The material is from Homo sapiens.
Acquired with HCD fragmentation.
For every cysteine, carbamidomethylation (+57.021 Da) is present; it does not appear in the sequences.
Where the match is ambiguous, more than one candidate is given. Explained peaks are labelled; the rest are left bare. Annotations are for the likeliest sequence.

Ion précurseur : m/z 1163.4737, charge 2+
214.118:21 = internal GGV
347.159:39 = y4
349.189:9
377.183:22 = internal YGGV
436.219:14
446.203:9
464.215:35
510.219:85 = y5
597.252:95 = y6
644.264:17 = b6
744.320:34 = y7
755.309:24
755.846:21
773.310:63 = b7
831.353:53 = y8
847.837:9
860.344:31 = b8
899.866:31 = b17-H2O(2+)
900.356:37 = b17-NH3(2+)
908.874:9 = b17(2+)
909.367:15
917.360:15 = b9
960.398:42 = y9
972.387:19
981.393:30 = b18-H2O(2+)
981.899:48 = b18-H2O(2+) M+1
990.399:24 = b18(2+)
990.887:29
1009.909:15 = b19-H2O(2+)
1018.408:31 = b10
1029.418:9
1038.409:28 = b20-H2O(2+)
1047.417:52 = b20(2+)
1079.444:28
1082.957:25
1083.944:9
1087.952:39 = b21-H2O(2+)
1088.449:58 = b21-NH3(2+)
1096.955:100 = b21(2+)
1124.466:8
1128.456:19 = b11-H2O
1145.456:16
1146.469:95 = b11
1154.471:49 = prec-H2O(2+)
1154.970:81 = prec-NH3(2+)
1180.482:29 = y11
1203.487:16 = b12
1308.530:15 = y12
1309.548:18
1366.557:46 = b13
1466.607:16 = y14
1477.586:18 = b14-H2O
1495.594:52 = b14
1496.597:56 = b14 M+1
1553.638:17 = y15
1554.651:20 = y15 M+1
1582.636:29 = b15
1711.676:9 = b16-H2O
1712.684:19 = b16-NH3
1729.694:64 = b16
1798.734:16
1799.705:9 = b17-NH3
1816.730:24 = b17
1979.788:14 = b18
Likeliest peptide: EGDDRAESGTQGYESFSYGGVD
Match probability: 0.99
Chemical formula: C96H136N26O42
Calculated monoisotopic mass: 2324.9305 Da
Mass error: +1.0 ppm
Bonds covered: 15 of 21